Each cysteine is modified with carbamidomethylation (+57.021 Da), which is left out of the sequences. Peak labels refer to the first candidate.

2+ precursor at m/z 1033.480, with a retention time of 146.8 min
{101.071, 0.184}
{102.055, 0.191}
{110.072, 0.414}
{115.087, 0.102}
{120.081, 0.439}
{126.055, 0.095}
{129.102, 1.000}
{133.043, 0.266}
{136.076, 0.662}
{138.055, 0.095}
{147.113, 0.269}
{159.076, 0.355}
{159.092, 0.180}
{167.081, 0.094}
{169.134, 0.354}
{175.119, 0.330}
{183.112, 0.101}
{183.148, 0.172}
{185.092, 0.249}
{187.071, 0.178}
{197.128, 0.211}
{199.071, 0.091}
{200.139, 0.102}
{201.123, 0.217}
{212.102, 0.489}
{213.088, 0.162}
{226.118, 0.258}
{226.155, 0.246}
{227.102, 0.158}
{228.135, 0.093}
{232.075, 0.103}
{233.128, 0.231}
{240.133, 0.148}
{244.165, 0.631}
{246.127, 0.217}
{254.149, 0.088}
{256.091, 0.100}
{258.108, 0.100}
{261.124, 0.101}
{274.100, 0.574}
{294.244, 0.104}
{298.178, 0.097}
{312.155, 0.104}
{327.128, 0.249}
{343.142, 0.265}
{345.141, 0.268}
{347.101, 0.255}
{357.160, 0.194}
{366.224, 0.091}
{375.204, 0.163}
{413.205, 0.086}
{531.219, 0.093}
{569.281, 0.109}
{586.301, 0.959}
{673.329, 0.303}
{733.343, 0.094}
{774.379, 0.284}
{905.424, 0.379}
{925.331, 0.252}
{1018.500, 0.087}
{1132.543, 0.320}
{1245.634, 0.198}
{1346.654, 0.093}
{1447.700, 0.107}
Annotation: y1 = 147.113; y2 = 244.165; y3 = 375.204; y5 = 586.301; y6 = 673.329; y7 = 774.379; y8 = 905.424; y9 = 1018.500; y10 = 1132.543; y11 = 1245.634; b2 = 159.076; b3 = 274.100; b4 = 345.141; y1-H2O = 129.102; y2-H2O = 226.155; y5-NH3 = 569.281; b3-H2O = 256.091; b4-H2O = 327.128; int. ADA = 258.108; int. PNM = 343.142; int. DAC = 347.101; imm(C(cam)) = 133.043
Best candidate: SADACLTTINIMTSPNMPK with an M+1 precursor
Chance of being right: 90%
Mods: only the fixed ones | Backbone bonds with an ion: 13 of 18 | Measured neutral mass: 2064.945 Da (M+1 peak) | Order not shown by the fragments: S1-A2, C5-T8, P15-N16

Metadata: Source species: Homo sapiens. The study maps proteome changes in primary human peripheral blood mononuclear cells upon inflammatory stimulation and subsequent dexamethasone treatment. This dataset holds the nuclear protein fraction of untreated control cells from three donors, each split into four fractions and measured twice. The sample: material: peripheral blood mononuclear cells; treatment: untreated control; extract: nuclear proteins; method: Q Exactive LC-MS/MS. Digestion enzyme: trypsin. Fragment ions were generated by HCD.